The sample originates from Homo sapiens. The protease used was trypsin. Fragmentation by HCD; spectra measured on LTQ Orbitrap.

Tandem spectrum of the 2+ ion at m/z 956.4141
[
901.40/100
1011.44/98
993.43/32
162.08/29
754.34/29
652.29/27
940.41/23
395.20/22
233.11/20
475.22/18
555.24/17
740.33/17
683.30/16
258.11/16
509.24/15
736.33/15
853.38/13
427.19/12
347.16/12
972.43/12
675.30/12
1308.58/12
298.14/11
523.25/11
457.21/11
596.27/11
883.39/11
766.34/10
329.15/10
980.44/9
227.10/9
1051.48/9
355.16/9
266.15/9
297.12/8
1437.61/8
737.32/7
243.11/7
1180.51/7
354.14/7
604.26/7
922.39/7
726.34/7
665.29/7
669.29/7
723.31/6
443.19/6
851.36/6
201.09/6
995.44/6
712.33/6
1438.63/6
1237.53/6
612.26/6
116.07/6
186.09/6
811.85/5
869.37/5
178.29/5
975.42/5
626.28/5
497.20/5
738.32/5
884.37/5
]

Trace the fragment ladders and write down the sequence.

At charge 2+, a precursor m/z of 956.4141 gives a neutral mass of 1910.814 Da.

Stepping through the y ions from the C-terminus, beginning from water plus a proton (19.018):
y1 162.08: +143.06 = E(+14.02)
y2 233.11: +71.03 = A
y? 347.16: +114.05 = maybe N, or G + G
y? 475.22: +128.06 = Q
y? 604.26: +129.04 = E
y? 675.30: +71.04 = A
y? 901.40: +226.10 = tentatively E + P, order unknown
y? 972.43: +71.03 = A
Remaining mass between the last y ion and MH+: 939.39 = an unresolved gap

With a proton (1.007) as the starting point, the b ladder from the N-terminus reads:
b? 258.11: +257.10 = tentatively A + W, or C(+57.02) + P, or E + Q, order unknown
b? 355.16: +97.05 = P
b? 523.25: +168.09 = tentatively A + P, order unknown
b? 652.29: +129.04 = E
b? 766.34: +114.05 = N
b? 853.38: +87.04 = S
b? 940.41: +87.03 = S
b? 1011.44: +71.03 = A
b? 1237.53: +226.09 = tentatively E + P, order unknown
b? 1308.58: +71.05 = A
b? 1437.61: +129.03 = E

Putting the steps together: {257.10}P{168.09}ENSSA{226.09}AEQ{114.05}AE[+14.0157]. This is not a full sequence.

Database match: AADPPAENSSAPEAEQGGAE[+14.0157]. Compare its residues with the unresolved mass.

257.10 Da is AAD, whose residues add up to 257.101.
168.09 Da is PA, whose residues add up to 168.090.
226.09 Da is PE, whose residues add up to 226.095.
114.05 Da is GG, whose residues add up to 114.043.
The whole peptide comes to 1910.813 Da, against 1910.814 measured.

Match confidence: 0.90
Assignments: 162.08 [y1], 186.09 [int. QG], 201.09 [int. AE], 227.10 [int. PE], 233.11 [y2], 243.11 [int. QGG], 258.11 [b3], 266.15 [int. PPA], 298.14 [int. PAE], 329.15 [y4-H2O], 347.16 [y4], 355.16 [b4], 395.20 [int. PPAE], 427.19 [int. PEAE], 457.21 [y5-H2O], 475.22 [y5], 509.24 [int. PPAEN], 523.25 [b6], 555.24 [int. PEAEQ], 596.27 [int. PPAENS], 604.26 [y6], 612.26 [int. PEAEQG], 652.29 [b7], 675.30 [y7], 766.34 [b8], 853.38 [b9], 883.39 [y9-H2O], 884.37 [y9-NH3], 901.40 [y9], 922.39 [b10-H2O], 940.41 [b10], 972.43 [y10], 993.43 [b11-H2O], 1011.44 [b11], 1237.53 [b13], 1308.58 [b14], 1437.61 [b15]